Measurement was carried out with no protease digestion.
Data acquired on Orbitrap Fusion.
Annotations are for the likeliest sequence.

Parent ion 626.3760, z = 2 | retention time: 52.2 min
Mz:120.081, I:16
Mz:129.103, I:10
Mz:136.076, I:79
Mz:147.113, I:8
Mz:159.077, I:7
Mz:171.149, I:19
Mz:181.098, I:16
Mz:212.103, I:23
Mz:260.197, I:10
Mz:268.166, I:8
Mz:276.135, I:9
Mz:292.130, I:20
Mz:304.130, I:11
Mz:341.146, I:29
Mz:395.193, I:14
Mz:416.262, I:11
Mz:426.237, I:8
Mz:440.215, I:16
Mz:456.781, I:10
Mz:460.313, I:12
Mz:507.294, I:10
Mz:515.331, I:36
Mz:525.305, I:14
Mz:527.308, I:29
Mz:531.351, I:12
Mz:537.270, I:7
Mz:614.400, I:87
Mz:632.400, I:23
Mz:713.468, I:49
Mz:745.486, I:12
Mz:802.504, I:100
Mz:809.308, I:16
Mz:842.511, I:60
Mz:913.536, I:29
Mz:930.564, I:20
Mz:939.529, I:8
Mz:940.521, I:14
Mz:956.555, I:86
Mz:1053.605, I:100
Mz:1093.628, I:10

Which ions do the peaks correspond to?
y3 at 416.262; y4 at 515.331; y5 at 614.400; y6 at 713.468; y7 at 842.511; y8 at 956.555; y9 at 1053.605; y9^2 at 527.308; y8-17 at 939.529; a2 at 171.149; int. PN at 212.103; int. PNE at 341.146; int. VPNE at 440.215

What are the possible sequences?
* VVPNEVVVQRL (very strong, 99%)
Apparently also in the isolation window: GTYQGLTATVLK, charge 2, m/z 626.35; its peaks: y1 at 147.113; b2 at 159.077; y2 at 260.197; y4 at 460.313; y5 at 531.351; y6 at 632.400; y7 at 745.486; y8 at 802.504; y9 at 930.564; y10 at 1093.628